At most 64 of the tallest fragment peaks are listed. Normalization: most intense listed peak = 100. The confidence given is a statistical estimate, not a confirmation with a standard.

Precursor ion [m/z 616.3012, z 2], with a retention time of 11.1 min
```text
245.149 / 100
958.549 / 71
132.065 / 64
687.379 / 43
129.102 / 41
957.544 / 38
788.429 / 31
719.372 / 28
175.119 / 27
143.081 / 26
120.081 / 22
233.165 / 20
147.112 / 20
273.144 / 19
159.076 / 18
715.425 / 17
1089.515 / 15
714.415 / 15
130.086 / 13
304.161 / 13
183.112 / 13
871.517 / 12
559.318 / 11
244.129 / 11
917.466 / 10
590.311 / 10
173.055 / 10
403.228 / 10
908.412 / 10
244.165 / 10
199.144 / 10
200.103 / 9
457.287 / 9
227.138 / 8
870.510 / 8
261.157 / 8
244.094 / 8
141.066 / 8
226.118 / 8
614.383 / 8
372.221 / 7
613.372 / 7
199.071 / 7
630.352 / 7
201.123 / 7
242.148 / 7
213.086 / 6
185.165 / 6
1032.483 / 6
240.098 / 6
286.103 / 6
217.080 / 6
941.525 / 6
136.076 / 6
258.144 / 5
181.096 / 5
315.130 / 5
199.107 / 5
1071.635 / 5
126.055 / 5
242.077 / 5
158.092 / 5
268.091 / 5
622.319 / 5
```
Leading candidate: AAGDETGAK[+27.9949]VER - strong
Modified residues: formylation on K9
Chemical formula: C49H82N16O21
Monoisotopic mass: 1230.5840 Da
Error: +3.1 ppm
Explained intensity: 23%
Bond coverage: 10 of 11
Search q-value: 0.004
Neutral mass: 1230.588 Da
Peak assignments:
- 143.081: b2
- 158.092: y1-NH3
- 175.119: y1
- 200.103: b3
- 244.094: internal AGD
- 304.161: y2
- 315.130: b4
- 403.228: y3
- 559.318: y4
- 630.352: y5
- 687.379: y6
- 788.429: y7
- 917.466: y8
- 1089.515: y10

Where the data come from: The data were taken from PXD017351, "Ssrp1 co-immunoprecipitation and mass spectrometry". In terms of species, the sample is from Mus musculus. Recorded for this sample: strain: E14 embryonic stem cells; material: cells; treatment: control: 3HA tag only (empty pCAG-3HA); extract: anti-HA immunoprecipitation. Protein digestion was performed with trypsin. Fragmentation: HCD; instrument: Q Exactive.